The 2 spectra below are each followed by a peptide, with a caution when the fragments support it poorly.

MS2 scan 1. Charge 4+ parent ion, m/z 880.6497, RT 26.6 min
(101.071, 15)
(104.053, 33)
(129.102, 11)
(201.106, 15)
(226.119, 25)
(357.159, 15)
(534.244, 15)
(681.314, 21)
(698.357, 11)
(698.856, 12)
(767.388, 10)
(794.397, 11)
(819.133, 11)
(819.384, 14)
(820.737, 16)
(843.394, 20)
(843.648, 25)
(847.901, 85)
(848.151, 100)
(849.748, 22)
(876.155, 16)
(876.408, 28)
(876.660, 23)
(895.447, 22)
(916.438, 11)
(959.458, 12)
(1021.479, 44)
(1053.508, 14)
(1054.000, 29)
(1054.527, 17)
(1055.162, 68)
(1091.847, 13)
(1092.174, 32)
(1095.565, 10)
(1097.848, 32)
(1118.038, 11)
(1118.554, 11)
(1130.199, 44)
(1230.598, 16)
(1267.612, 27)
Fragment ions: 101.071 -> immonium Q | 104.053 -> immonium M | 201.106 -> a2 | 226.119 -> internal PQ | 357.159 -> b3 | 534.244 -> y5 | 681.314 -> y6 | 698.357 -> y13^2 | 698.856 -> y13^2 iso1 | 794.397 -> y7 | 820.737 -> y22^3 | 847.901 -> y31^4 | 848.151 -> y31^4 iso1 | 849.748 -> y23^3 | 876.155 -> precursor-H2O^4 | 876.408 -> precursor-NH3^4 | 876.660 -> precursor-NH3^4 iso1 | 895.447 -> y8 | 916.438 -> y25^3 | 959.458 -> y26^3 | 1021.479 -> y28^3 | 1054.000 -> y19^2 | 1055.162 -> y29^3 | 1095.565 -> y10 | 1097.848 -> y30^3 | 1118.038 -> y20^2 | 1130.199 -> y31^3 | 1230.598 -> y22^2 | 1267.612 -> y12
Possible peptides: {"MPQTGEEAESPQKGDSWQ(deam)HKGDTVTLFMNGGR": 0.75, "MPQTGEEAESPQ(deam)KGDSWQHKGDTVTLFMNGGR": 0.05, "none of these": 0.20}

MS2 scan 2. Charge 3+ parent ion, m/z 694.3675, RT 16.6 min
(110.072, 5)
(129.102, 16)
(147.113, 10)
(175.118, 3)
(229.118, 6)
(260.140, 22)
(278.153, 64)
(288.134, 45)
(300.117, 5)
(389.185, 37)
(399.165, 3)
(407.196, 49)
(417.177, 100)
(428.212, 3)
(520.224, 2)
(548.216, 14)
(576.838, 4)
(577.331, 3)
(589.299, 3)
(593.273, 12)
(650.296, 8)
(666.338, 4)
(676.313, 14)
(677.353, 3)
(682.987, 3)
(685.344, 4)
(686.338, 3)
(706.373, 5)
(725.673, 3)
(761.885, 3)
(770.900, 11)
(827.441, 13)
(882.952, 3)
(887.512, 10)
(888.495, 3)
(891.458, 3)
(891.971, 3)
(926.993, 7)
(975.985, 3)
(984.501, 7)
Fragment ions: 110.072 -> immonium H | 175.118 -> y1 | 229.118 -> b2 | 428.212 -> b4 | 576.838 -> y9^2 | 706.373 -> y12^2 | 761.885 -> y13-H2O^2 | 770.900 -> y13^2 | 827.441 -> y14^2 | 882.952 -> y15-NH3^2 | 887.512 -> y7 | 891.458 -> y15^2 | 926.993 -> y16^2 | 975.985 -> y17-NH3^2 | 984.501 -> y17^2
Possible peptides: {"IDAQLESGDHKPIKTWSR": 0.75, "none of these": 0.25}

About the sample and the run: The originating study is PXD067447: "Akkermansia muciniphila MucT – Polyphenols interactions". Sample source (organism): Akkermansia muciniphila ATCC BAA-835. Recorded for this sample: strain: MucT (ATCC BAA-835); material: cells; medium: basal medium; treatment: vehicle control; time: 12 h. Proteolytic enzyme: trypsin. Fragmentation: HCD; instrument: Orbitrap Exploris 480.